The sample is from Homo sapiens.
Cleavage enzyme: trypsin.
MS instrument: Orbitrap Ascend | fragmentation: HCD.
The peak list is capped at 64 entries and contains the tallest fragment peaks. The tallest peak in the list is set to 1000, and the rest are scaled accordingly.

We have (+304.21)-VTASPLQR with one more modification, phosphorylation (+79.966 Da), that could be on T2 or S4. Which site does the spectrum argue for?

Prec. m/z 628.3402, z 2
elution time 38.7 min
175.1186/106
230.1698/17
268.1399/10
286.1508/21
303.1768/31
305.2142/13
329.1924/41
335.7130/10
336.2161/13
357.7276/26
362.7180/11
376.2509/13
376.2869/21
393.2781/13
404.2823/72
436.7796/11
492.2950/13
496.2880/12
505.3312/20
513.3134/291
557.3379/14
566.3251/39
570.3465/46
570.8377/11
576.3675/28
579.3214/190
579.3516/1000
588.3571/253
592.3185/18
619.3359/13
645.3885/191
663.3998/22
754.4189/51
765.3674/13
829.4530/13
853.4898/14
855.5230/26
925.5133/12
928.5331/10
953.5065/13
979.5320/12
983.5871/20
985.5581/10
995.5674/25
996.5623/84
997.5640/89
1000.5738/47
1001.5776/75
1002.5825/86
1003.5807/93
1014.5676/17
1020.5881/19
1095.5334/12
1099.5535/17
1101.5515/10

Agreement with b2 at 505.3312 and b3 at 576.3675 is found for S4 but not for T2. The site is S4: (+304.21)-VTAS(+79.97)PLQR.

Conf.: 99%
Peak assignments: y1 at 175.1186, y2 at 303.1768, y4 at 513.3134, b1 at 404.2823, b2 at 505.3312, b3 at 576.3675, b6 at 953.5065, y2-NH3 at 286.1508, y4-NH3 at 496.2880, y7-H3PO4 at 754.4189, b4-H3PO4 at 645.3885, b6-H3PO4 at 855.5230, b7-H3PO4 at 983.5871, a1 at 376.2869, prec-H3PO4(2+) at 579.3516, prec-H2O(2+) at 619.3359, cleaved tag at 305.2142